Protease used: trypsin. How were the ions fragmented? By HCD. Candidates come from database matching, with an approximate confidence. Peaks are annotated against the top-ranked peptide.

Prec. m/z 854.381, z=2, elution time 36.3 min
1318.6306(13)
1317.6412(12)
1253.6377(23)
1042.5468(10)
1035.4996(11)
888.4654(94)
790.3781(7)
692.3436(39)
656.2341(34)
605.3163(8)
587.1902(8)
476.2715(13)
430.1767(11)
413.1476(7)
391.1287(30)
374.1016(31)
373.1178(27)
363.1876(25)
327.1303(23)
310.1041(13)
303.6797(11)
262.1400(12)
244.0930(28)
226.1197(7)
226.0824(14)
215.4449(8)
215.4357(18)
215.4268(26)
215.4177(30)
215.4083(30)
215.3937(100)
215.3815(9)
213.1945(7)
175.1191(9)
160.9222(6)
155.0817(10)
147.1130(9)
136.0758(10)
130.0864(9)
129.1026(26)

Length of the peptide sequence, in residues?
A total of 15 residues.

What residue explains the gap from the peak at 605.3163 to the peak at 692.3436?
The separation is 87.0273, consistent with serine (S) at residue mass 87.0320.

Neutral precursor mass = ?
Applying (m/z − 1.00728) × 2 yields 1706.747 Da.

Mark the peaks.
129.10  y1-H2O
130.09  y1-NH3
147.11  y1
226.08  b2-H2O
244.09  b2
262.14  y2
327.13  b3-CH4SO
363.19  y3
373.12  b3-H2O
374.10  b3-NH3
391.13  b3
430.18  M(ox)PNA internal
476.27  y4
605.32  y5
656.23  b6-NH3
692.34  y6
888.47  y8
1035.50  y9
1042.55  y10-CH4SO
1253.64  y12-CH4SO
1317.64  y12

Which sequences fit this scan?
QDM(ox)PNAM(ox)PVSELTDK - 99%

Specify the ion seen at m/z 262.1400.
You are looking at y2 at m/z 262.1400, which corresponds to the last 2 residues (DK), charge 1+.

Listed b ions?
b2 and b3.

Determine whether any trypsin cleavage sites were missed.
None were missed.